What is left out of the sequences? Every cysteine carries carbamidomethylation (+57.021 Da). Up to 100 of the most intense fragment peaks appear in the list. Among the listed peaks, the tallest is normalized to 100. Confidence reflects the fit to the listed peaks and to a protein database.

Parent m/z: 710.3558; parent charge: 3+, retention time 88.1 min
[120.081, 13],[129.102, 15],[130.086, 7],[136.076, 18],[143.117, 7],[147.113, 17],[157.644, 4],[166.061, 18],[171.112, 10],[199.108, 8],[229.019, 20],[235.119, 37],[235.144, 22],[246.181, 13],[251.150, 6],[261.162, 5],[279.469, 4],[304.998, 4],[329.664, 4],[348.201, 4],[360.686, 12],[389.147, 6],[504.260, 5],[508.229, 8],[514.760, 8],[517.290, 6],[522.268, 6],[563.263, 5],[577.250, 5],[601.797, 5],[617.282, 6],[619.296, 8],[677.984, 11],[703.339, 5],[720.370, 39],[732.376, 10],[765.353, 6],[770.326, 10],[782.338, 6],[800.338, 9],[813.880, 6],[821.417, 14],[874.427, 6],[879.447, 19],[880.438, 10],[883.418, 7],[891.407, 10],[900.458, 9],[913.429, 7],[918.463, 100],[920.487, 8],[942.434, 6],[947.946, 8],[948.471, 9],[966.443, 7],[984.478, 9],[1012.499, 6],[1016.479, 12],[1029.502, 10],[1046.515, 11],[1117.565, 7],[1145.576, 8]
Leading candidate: VYSSSEFLAVQPTPTFAER - high, 90%
PTMs: none | Formula: C97H145N23O31 | Monoisotopic mass: 2128.0477 Da | Mass error: -1.0 ppm | Backbone bonds with an ion: 8 of 18 | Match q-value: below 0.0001 | Source protein: Microtubule-associated serine/threonine-protein kinase 3 (MAST3, O60307) | Location: 707-725 | Organism: Homo sapiens | Measured neutral mass: 2128.046 Da
Ion assignments:
* 120.081 = immonium F
* 136.076 = immonium Y
* 143.117 = internal AV-CO
* 171.112 = internal AV
* 199.108 = internal PT
* 235.144 = a2
* 261.162 = internal FL
* 360.686 = y6 2+
* 504.260 = y4-H2O
* 514.760 = y9-H2O 2+
* 522.268 = y4
* 703.339 = y6-NH3
* 720.370 = y6
* 782.338 = b7-H2O
* 800.338 = b7
* 821.417 = y7
* 900.458 = y8-H2O
* 913.429 = b8
* 918.463 = y8
* 966.443 = b9-H2O
* 984.478 = b9
* 1029.502 = y9-NH3
* 1046.515 = y9
* 1145.576 = y10

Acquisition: Organism: Homo sapiens. Conditions of this sample: material: frontal cortex; clinical group: Alzheimer's disease. The enzyme used for digestion was trypsin. Recorded with HCD fragmentation (instrument: Orbitrap Eclipse).